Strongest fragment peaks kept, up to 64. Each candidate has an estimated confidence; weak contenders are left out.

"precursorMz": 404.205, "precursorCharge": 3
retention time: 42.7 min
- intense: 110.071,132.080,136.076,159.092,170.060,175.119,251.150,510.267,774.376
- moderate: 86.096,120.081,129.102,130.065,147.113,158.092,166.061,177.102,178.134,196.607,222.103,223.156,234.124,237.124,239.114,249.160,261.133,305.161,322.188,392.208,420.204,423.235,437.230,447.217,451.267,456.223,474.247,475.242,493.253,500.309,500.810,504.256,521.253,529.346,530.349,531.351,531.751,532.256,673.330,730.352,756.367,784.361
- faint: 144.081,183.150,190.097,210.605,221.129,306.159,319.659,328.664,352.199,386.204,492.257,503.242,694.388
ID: WLHTYSTFR [99%]
Elemental formula: C58H79N15O14 | Intensity explained: 55% | Backbone bonds with an ion: 7 of 8 | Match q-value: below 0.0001 | From protein: Transmembrane protein (TGME49_289380, S8F388) | Residues: 438-446 | Organism: Toxoplasma gondii | Neutral mass: 1209.593 Da | Stretches of unproven order: W1-L2
Ions assigned: 86.10 imm(L/I); 110.07 imm(H); 120.08 imm(F); 136.08 imm(Y); 158.09 y1-NH3; 159.09 imm(W); 175.12 y1; 223.16 internal LH-CO; 239.11 internal HT; 251.15 internal LH; 305.16 y2-NH3; 322.19 y2; 352.20 internal LHT; 423.24 y3; 437.23 b3; 447.22 y7-H2O++; 456.22 y7++; 492.26 y4-H2O; 504.26 y8-NH3++; 510.27 y4; 673.33 y5; 756.37 y6-H2O; 774.38 y6

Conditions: Sampled organism(s): Toxoplasma gondii ME49. Experimental condition: strain: ME49; extract: in-gel tryptic digest. The digestion used trypsin. These spectra were measured on Orbitrap Eclipse.